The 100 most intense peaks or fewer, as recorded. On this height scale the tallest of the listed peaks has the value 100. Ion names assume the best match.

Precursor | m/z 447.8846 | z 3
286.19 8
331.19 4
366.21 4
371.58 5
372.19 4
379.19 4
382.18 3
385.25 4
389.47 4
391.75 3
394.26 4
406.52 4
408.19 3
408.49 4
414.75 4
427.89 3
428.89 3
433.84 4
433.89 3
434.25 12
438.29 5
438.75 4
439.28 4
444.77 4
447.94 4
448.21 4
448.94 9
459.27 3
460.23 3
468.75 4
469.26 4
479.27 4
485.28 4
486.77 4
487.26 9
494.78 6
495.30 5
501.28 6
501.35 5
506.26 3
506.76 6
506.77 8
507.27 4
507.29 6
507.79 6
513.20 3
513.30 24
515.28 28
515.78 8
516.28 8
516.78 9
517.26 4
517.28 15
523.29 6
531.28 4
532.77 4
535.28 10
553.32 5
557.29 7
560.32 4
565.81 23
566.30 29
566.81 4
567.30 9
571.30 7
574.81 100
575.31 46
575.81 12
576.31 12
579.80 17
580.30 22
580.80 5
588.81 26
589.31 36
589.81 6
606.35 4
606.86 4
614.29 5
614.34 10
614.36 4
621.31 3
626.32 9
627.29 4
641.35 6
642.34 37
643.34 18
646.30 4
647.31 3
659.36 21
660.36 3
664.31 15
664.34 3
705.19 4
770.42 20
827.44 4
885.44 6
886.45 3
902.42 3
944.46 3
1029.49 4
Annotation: 286.19 = b2; 385.25 = b3; 513.30 = b4; 642.34 = b5; 770.42 = b6; 885.44 = b7; 1029.49 = b9; 515.28 = b9^2; 588.81 = b10^2; 434.25 = b7-H2O^2; 579.80 = b10-H2O^2; 643.34 = b5 iso1; 886.45 = b7 iso1
Suggested sequence: ERVQEKDSGFF
How sure: high, 99%
Modified residues: none | Elemental formula: C59H88N16O20 | Error: -3.1 ppm | Intensity explained: 23% | Bonds covered: 8 of 10 | Protein: Retinaldehyde-binding protein 1 (RLBP1, P12271) | Location: 86-96 | Taxon: Homo sapiens | Termini: one end was not made by the enzyme

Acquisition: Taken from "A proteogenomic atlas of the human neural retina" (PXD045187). Organism: Homo sapiens. Retina homogenised, reduced/alkylated, in-solution digestion with trypsin, chymotrypsin or LysC+AspN; Evosep One C18 (30 samples/day), timsTOF Pro 2, positive mode dda-PASEF. Recorded for this sample: material: neural retina; clinical group: healthy (no visual impairment). Proteolysis was carried out with chymotrypsin. MS used: timsTOF Pro 2. MS2 resolution: low (0.5 m/z tolerance).